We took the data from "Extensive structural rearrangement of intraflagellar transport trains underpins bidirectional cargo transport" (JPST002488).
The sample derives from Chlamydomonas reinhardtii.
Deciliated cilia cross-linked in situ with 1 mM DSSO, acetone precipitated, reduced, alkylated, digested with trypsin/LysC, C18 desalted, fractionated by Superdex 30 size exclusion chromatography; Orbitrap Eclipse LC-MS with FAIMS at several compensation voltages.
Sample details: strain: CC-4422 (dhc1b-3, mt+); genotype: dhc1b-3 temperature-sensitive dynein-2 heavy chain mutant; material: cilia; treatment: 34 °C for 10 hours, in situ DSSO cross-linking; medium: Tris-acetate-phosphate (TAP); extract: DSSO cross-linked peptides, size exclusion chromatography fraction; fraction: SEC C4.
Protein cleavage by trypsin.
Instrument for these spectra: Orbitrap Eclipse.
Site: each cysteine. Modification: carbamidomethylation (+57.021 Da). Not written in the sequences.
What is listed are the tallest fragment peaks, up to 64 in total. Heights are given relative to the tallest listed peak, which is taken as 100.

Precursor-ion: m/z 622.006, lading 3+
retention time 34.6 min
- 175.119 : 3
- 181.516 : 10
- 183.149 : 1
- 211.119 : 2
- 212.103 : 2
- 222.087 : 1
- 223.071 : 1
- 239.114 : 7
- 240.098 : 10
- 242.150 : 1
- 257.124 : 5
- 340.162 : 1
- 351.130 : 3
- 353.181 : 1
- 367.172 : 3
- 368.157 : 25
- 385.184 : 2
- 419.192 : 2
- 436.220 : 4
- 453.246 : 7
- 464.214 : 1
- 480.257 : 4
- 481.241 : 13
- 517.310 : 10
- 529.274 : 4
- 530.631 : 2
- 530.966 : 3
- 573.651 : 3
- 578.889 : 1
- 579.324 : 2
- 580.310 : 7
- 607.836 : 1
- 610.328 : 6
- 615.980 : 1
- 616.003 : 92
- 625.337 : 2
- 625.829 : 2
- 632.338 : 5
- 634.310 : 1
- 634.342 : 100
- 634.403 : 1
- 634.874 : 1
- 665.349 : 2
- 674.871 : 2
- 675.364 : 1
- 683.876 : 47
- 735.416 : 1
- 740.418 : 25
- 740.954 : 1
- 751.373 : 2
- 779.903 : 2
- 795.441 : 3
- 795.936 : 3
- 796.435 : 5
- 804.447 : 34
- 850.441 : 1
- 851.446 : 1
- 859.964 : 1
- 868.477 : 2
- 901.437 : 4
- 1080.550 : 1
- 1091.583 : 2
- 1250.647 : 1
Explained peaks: 175.12 y1, 239.11 b2-H2O, 240.10 b2-NH3, 242.15 int(QI), 257.12 b2, 367.17 b3-H2O, 368.16 b3-NH3, 385.18 b3, 480.26 b4-H2O, 481.24 b4-NH3, 517.31 y5, 529.27 y10(2+), 579.32 b5-H2O, 580.31 b5-NH3, 607.84 b11-H2O(2+), 616.00 prec-H2O(3+), 625.34 y12-H2O(2+), 625.83 y12-NH3(2+), 632.34 y6, 634.34 y12(2+), 665.35 b12-H2O(2+), 674.87 y13-H2O(2+), 675.36 y13-NH3(2+), 683.88 y13(2+), 740.42 y14(2+), 779.90 b15-H2O(2+), 795.44 y15-H2O(2+), 795.94 y15-NH3(2+), 796.44 y15-NH3(2+) iso1, 804.45 y15(2+), 859.96 y16-NH3(2+), 868.48 y16(2+), 901.44 y9, 1250.65 y12-NH3
Sequence: QQQIVPIRGPDDTAGIR
Probability correct: 0.99
Other possibilities: nothing close
Mods: none
Molecular formula: C79H134N26O26
Backbone bonds with an ion: 10 of 16
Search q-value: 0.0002
Source protein: Methionine aminopeptidase (CHLRE_06g279750v5, A8J1Z0)
Position in protein: 119-135
Order not shown by the fragments: P6-I7, G9-D11, T13-I16